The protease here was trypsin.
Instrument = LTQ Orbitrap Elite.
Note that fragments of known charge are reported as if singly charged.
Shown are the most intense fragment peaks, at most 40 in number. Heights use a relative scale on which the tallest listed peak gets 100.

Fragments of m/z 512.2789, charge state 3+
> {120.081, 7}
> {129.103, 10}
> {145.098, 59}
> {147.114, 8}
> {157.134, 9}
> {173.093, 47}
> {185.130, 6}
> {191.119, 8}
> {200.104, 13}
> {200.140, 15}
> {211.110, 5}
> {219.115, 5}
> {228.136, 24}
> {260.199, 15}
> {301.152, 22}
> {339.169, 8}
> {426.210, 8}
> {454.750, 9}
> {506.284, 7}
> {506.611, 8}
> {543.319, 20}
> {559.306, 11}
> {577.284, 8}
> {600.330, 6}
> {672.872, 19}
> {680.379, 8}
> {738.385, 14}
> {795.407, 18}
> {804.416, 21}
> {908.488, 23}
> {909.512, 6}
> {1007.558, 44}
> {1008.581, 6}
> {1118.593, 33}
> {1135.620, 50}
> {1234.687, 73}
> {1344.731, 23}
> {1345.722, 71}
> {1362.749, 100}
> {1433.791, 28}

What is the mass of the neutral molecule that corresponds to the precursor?
1533.815 Da, from (m/z − 1.00728) × 3.

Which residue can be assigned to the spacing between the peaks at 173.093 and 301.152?
Peak-to-peak difference 128.059; matches glutamine (Q), residue mass 128.059.

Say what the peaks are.
147.114,y1
260.199,y2
543.319,y5
680.379,y6
795.407,y7
908.488,y8
454.750,y8++
1007.558,y9
1135.620,y10
1234.687,y11
1362.749,y12
1433.791,y13
173.093,b2
301.152,b3
129.103,y1-H2O
1118.593,y10-NH3
559.306,y10-H2O++
1344.731,y12-H2O
1345.722,y12-NH3
672.872,y12-H2O++
145.098,a2
506.284,precursor-H2O+++
506.611,precursor-NH3+++
200.104,internal-AQ
200.140,internal-QV-CO
228.136,internal-QV

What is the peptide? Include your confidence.
TAQVQVLDHPGELK
Probability correct: 99%
Next best: none

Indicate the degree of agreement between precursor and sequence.
The expected m/z is 512.2790, making the error -0.2 ppm.